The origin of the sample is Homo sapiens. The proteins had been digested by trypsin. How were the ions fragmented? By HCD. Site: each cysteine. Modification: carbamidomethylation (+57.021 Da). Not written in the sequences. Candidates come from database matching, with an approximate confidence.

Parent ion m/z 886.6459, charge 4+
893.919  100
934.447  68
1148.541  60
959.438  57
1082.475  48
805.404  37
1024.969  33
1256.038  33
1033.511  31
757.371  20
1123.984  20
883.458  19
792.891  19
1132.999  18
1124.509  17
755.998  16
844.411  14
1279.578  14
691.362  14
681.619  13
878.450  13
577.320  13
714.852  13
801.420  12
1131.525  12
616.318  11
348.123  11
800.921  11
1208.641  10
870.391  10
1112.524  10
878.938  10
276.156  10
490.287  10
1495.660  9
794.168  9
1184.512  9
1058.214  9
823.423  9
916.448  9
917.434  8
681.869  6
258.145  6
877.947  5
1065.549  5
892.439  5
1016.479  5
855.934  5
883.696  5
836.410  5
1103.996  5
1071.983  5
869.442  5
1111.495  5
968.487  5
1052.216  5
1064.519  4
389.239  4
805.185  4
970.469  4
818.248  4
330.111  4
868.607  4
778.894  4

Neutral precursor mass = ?
Evaluating 4 × (m/z − 1.00728) gives 3542.554 Da.

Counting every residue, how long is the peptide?
Number of residues: 32.

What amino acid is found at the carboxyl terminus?
It is lysine (K).

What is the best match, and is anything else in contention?
#1 GVPRSQEARTESSQASDMMDTMDVENNSTLEK [firm, 99%]

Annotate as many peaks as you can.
[(276.156, "y2"), (389.239, "y3"), (490.287, "y4"), (577.320, "y5"), (691.362, "y6"), (805.404, "y7"), (934.447, "y8"), (1033.511, "y9"), (1148.541, "y10"), (1279.578, "y11"), (1495.660, "y13"), (757.371, "b14^2"), (792.891, "b15^2"), (836.410, "b16^2"), (893.919, "b17^2"), (959.438, "b18^2"), (1024.969, "b19^2"), (1082.475, "b20^2"), (1132.999, "b21^2"), (1256.038, "b23^2"), (258.145, "y2-H2O"), (1131.525, "y10-NH3"), (1065.549, "b10-NH3"), (1123.984, "b21-H2O^2"), (330.111, "int. MDT-H2O"), (348.123, "int. MDT")]

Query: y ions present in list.
y2, y3, y4, y5, y6, y7, y8, y9, y10, y11 and y13.

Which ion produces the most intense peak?
The identity of the m/z 893.919 peak is b17^2: the first 17 residues (GVPRSQEARTESSQASD), charge 2+.